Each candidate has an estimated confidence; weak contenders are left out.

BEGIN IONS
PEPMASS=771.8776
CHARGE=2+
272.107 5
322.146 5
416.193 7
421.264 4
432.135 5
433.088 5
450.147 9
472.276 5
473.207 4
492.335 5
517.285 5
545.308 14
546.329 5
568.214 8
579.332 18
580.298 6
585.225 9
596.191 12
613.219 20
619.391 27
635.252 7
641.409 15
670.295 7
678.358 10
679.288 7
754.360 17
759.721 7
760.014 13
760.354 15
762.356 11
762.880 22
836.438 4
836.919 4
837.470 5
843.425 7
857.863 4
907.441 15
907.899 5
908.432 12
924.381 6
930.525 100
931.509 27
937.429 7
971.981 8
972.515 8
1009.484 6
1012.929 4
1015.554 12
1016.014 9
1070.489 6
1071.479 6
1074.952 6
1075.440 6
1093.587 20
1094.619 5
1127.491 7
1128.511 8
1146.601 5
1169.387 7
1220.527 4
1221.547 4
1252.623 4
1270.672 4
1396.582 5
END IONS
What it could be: {"YGNDYPDVPYLVK": 0.90}
Molecular formula: C73H103N15O22; Intensity explained: 36%; Backbone bonds with an ion: 4 of 12; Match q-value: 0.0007; Protein: fructose-bisphosphate aldolase (BAE30_14300, A0A1E7YSF6); Residues: 87-99; Order taken from the database: Y1-D4, P6-V8, P9-V12
Ion assignments: y5 619.39; y8 930.53; y9 1093.59; b4 450.15; b5 613.22; b8 924.38; b12 1396.58; b4-H2O 432.14; b5-NH3 596.19; a5 585.23; precursor-H2O++ 762.88

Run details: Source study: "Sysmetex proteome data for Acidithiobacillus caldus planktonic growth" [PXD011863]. The sample material stems from Acidithiobacillus caldus. Sample details: material: planktonic cells. Digest: trypsin. Note that the instrument was LTQ Orbitrap Elite. Processing: isotope clusters collapsed and converted to charge 1; other peaks left as measured.